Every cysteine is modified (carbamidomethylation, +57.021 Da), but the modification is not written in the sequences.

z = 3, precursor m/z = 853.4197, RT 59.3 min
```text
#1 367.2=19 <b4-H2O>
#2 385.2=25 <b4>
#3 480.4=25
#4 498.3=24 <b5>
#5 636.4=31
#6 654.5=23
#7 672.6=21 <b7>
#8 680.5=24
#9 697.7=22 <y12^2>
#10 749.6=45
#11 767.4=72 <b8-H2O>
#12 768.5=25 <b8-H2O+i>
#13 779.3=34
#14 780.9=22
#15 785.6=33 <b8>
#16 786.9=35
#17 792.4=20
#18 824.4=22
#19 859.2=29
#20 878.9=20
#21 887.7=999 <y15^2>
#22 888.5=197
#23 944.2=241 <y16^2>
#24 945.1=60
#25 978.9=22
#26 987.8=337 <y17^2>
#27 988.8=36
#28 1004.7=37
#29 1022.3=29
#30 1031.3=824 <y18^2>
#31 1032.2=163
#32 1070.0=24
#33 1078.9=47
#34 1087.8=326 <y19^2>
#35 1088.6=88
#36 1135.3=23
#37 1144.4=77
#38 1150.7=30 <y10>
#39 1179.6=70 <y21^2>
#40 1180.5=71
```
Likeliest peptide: SLALLSSLGCYQDGFAKDEINEK
Certainty: 0.99
Modifications: only the fixed ones
Elemental formula: C111H176N28O39S
Error: +0.1 ppm
Share of listed intensity explained: 72%
Backbone bonds with an ion: 8 of 22
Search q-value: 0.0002
Taxon: Saccharomyces cerevisiae
Residues the ladder does not order: S1-L2, A3-L4, G9-Y11, Q12-D13, G14-K23

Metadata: Species of origin: Saccharomyces cerevisiae. Conditions of this sample: material: cells; treatment: DSSO crosslinking 2.5 mM; extract: GFP-Trap pull-down. The proteins were cleaved with trypsin. Instrument: LTQ Orbitrap Velos; fragmentation: CID. MS2 resolution: low (0.5 m/z tolerance).